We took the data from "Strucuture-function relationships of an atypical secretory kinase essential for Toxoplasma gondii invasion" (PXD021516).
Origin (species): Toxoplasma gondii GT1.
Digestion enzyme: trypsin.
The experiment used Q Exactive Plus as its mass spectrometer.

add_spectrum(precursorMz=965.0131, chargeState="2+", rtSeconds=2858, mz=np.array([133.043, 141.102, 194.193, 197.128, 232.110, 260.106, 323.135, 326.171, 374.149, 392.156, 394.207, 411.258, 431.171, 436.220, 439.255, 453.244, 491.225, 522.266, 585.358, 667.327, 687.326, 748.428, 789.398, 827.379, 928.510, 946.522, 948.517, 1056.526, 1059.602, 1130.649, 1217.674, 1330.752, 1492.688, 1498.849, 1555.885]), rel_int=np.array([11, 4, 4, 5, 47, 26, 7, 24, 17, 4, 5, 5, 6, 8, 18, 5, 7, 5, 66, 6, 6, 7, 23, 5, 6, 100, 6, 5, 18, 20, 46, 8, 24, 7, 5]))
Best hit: C[Carbamidomethyl]VNGPALSAIPTYPVEIK
Conf.: 0.99
Mods: carbamidomethylation on C1; Elemental formula: C87H141N21O26S; Calculated mass: 1928.0077 Da; Cleavages seen: 10 of 17; Protein match: Pyridine nucleotide-disulfide oxidoreductase domain-containing protein (TGGT1_207620, S7VY56); Residues: 187-204
Explained peaks:
ion	m/z
a1	133.043
PV internal	197.128
a2	232.110
b2	260.106
PVE internal	326.171
b3	374.149
b4	431.171
PVEI internal	439.255
y5	585.358
y6	748.428
y8-H2O	928.510
y8	946.522
y9	1059.602
y10	1130.649
y11	1217.674
y12	1330.752
y14	1498.849
y15	1555.885